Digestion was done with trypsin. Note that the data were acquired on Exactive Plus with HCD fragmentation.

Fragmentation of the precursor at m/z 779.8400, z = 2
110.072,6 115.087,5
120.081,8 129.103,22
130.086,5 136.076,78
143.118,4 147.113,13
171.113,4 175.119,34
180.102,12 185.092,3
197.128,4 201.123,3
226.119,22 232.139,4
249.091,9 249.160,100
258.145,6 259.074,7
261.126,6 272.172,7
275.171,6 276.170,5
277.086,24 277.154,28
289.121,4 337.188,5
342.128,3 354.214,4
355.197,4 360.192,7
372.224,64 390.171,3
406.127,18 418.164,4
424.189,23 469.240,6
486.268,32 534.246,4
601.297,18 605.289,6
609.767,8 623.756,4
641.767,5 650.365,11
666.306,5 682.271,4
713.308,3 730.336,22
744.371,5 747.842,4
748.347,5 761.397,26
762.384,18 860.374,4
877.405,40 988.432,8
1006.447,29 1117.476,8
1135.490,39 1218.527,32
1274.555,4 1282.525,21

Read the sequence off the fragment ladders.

The precursor at m/z 779.8400 with charge 2+ has a neutral mass of 1557.665 Da.

The y series is read from the C-terminus and starts from water plus a proton (19.018):
y1 147.113: +128.095 = K
y2 275.171: +128.058 = Q
y3 372.224: +97.053 = P
y4 486.268: +114.044 = N
y5 601.297: +115.029 = D
y6 730.336: +129.039 = E
y7 877.405: +147.069 = F
y8 1006.447: +129.042 = E
y9 1135.490: +129.043 = E
y10 1282.525: +147.035 = M(+15.99)
Step from the last y ion to MH+: 276.15 = maybe L/I + Y; order not shown

b fragments, read from the N-terminus, starting with one proton (1.007):
b2 277.154: +276.147 = maybe L/I + Y; order not shown
b3 424.189: +147.035 = M(+15.99)
b5 682.271: +258.082 = maybe E + E

Result: <gap 276.147>M(+15.99)EEFEDNPQK, incomplete where a mass is shown.

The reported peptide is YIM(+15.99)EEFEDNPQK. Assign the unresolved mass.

YI weighs 276.147, for the gap of 276.147.
The peptide's calculated mass is 1557.666 Da.

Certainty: 0.99
Fragment annotation: F immonium 120.081, y1-H2O+ 129.103, y1-NH3+ 130.086, Y immonium 136.076, y1+ 147.113, internal PQ 226.119, internal M(+15.99)E-CO 249.091, a2+ 249.160, y2-NH3+ 258.145, internal M(+15.99)E-H2O 259.074, internal IM(+15.99) 261.126, y2+ 275.171, internal M(+15.99)E 277.086, b2+ 277.154, y3-H2O+ 354.214, y3-NH3+ 355.197, b3-CH4SO+ 360.192, y3+ 372.224, internal IM(+15.99)E 390.171, internal M(+15.99)EE 406.127, b3+ 424.189, y4-NH3+ 469.240, y4+ 486.268, y5+ 601.297, y10-CH4SO++ 609.767, y10++ 641.767, b5+ 682.271, y6-NH3+ 713.308, y6+ 730.336, parent-CH4SO++ 747.842, parent-CH4SO++ isotope 748.347, y7-NH3+ 860.374, y7+ 877.405, y8-H2O+ 988.432, y8+ 1006.447, y9-H2O+ 1117.476, y9+ 1135.490, y10-CH4SO+ 1218.527, y10+ 1282.525